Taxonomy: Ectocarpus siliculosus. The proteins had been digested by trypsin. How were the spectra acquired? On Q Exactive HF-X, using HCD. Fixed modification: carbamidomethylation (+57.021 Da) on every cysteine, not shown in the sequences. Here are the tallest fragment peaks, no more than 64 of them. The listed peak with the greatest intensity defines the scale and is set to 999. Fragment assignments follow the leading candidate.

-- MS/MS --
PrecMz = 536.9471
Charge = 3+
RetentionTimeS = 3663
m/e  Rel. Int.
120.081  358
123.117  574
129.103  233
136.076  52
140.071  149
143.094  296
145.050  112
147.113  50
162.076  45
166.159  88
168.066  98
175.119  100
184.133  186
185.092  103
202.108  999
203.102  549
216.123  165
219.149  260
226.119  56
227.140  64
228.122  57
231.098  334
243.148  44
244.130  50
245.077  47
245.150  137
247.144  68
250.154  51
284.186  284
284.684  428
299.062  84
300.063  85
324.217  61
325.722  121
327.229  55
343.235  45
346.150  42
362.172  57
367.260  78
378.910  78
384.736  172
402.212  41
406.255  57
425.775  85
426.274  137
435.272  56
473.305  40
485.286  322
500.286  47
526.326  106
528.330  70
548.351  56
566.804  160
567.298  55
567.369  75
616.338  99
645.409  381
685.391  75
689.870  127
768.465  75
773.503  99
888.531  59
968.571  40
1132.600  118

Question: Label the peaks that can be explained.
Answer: 175.119: y1 +R | 435.272: y3 +FI | 548.351: y4 +L | 645.409: y5 +P | 773.503: y6 +K | 888.531: y7 +D | 1132.600: y9 +DE | 566.804: y9^2 | 616.338: y10^2 +V | 689.870: y11^2 +F | 231.098: b2 +TE | 500.286: y8-H2O^2 | 203.102: a2 | 362.172: internal-FVD | 120.081: immonium F

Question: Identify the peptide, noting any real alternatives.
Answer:
#1 TEFVDEDKPLFIR | 99%